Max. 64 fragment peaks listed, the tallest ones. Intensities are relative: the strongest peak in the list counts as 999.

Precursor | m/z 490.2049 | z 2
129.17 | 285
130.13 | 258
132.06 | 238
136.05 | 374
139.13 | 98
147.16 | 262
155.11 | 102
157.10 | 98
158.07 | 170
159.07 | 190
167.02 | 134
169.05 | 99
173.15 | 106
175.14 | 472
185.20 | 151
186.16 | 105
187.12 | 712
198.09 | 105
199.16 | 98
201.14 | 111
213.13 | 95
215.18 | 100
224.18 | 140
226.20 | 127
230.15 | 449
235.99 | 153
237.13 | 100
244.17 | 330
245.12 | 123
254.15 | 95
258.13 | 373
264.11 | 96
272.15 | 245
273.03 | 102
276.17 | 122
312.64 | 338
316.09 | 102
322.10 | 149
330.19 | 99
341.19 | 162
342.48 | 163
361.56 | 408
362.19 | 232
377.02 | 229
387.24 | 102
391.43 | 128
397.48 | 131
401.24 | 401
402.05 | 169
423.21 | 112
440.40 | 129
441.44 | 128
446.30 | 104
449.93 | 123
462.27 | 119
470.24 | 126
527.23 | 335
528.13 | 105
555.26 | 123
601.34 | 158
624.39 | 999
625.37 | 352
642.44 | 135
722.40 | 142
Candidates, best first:
1) AWPGS(ph)PER (0.99)
Modified residues: phosphorylation on S5; Monoisotopic mass: 978.3960 Da; Precursor error: -0.8 ppm; Bond coverage: 3 of 7; Protein's organism: Mus musculus
Identified fragments:
m/z 175.14: y1
m/z 401.24: y3
m/z 722.40: y6
m/z 361.56: y6 2+
m/z 258.13: b2
m/z 157.10: y1-H2O
m/z 470.24: y4-H3PO4
m/z 527.23: y5-H3PO4
m/z 624.39: y6-H3PO4
m/z 230.15: a2
m/z 159.07: imm. W
m/z 528.13: y5-H3PO4 13C

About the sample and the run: This sample is of Mus musculus origin. The measurements were made on Orbitrap Fusion Lumos. Fragment tolerance: 0.5 m/z.